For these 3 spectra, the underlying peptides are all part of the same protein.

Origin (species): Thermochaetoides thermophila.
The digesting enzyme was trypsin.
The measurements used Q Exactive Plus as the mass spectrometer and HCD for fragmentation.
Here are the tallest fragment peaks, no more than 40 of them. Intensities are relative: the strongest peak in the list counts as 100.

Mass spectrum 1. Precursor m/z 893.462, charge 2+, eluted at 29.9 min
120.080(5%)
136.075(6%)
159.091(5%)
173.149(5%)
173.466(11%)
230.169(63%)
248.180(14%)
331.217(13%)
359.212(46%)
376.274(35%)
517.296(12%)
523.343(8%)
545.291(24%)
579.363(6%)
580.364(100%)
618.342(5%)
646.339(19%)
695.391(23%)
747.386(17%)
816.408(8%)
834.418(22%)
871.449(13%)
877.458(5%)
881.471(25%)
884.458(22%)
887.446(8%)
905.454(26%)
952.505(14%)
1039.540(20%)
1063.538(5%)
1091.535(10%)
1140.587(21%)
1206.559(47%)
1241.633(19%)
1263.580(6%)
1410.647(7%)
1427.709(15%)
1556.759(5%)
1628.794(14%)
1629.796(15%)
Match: [TMT6plex]-EWTTSAWN[Deamidated]GFK[TMT6plex]
P(correct): 99%
Alternative assignments: n/a
Identified fragments: 376.27 = y_1+ | 523.34 = y_2+ | 580.36 = y_3+ | 695.39 = y_4+ | 881.47 = y_5+ | 952.51 = y_6+ | 1039.54 = y_7+ | 1140.59 = y_8+ | 1241.63 = y_9+ | 1427.71 = y_10+ | 359.21 = b_1+ | 545.29 = b_2+ | 646.34 = b_3+ | 747.39 = b_4+ | 834.42 = b_5+ | 905.45 = b_6+ | 1091.54 = b_7+ | 1206.56 = b_8+ | 1263.58 = b_9+ | 1410.65 = b_10+ | 816.41 = b_5-H2O+ | 887.45 = b_6-H2O+ | 331.22 = a_1+ | 517.30 = a_2+ | 618.34 = a_3+ | 877.46 = a_6+ | 1063.54 = a_7+ | 884.46 = p-H2O++ | 120.08 = immonium F | 159.09 = immonium W | 230.17 = whole tag

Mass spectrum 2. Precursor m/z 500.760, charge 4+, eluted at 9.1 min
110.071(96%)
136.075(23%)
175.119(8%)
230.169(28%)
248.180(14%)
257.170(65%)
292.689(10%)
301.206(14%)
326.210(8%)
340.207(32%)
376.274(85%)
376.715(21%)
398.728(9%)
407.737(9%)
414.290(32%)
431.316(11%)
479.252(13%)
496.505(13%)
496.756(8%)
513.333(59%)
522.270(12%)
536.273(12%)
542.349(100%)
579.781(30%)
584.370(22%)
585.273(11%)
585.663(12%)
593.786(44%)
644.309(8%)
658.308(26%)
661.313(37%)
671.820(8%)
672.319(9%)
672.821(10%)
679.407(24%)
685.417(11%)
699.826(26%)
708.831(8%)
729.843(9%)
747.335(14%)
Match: [TMT6plex]-AIQHYN[Deamidated]NDETAHK[TMT6plex]
P(correct): 95%
Alternative assignments: n/a
Identified fragments: 376.27 = y_1+ | 513.33 = y_2+ | 257.17 = y_2++ | 584.37 = y_3+ | 292.69 = y_3++ | 685.42 = y_4+ | 407.74 = y_5++ | 522.27 = y_7++ | 579.78 = y_8++ | 661.31 = y_9++ | 729.84 = y_10++ | 301.21 = b_1+ | 414.29 = b_2+ | 542.35 = b_3+ | 679.41 = b_4+ | 340.21 = b_4++ | 479.25 = b_6++ | 536.27 = b_7++ | 593.79 = b_8++ | 658.31 = b_9++ | 708.83 = b_10++ | 398.73 = y_5-H2O++ | 585.27 = b_8-NH3++ | 699.83 = b_10-H2O++ | 496.51 = p-NH3++++ | 110.07 = immonium H | 136.08 = immonium Y | 230.17 = whole tag | 496.76 = p-NH3++++ isotope

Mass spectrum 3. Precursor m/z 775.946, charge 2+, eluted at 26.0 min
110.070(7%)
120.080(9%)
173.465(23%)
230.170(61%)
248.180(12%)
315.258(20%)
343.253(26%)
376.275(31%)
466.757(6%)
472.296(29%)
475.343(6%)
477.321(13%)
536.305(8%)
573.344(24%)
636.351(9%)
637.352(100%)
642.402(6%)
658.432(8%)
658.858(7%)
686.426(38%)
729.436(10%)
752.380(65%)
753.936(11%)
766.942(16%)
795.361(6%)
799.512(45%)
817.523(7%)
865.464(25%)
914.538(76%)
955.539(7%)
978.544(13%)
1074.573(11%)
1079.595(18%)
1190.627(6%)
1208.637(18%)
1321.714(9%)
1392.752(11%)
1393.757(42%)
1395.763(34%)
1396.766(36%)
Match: [TMT6plex]-IETLLN[Deamidated]C[Carbamidomethyl]TK[TMT6plex]
P(correct): 99%
Alternative assignments: n/a
Identified fragments: 376.28 = y_1+ | 477.32 = y_2+ | 637.35 = y_3+ | 752.38 = y_4+ | 865.46 = y_5+ | 978.54 = y_6+ | 1079.60 = y_7+ | 1208.64 = y_8+ | 343.25 = b_1+ | 472.30 = b_2+ | 573.34 = b_3+ | 686.43 = b_4+ | 799.51 = b_5+ | 914.54 = b_6+ | 1074.57 = b_7+ | 1190.63 = y_8-H2O+ | 315.26 = a_1+ | 658.43 = a_4+ | 766.94 = p-H2O++ | 230.17 = whole tag

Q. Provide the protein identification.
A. 2-oxoglutarate dehydrogenase, mitochondrial (CTHT_0001270, G0RZ09, Chaetomium thermophilum).

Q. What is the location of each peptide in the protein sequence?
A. AIQHYNNDETAHK (403-415), EWTTSAWNGFK (596-606), IETLLNCTK (986-994).

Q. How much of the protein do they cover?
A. 33 of its 1042 residues (3%).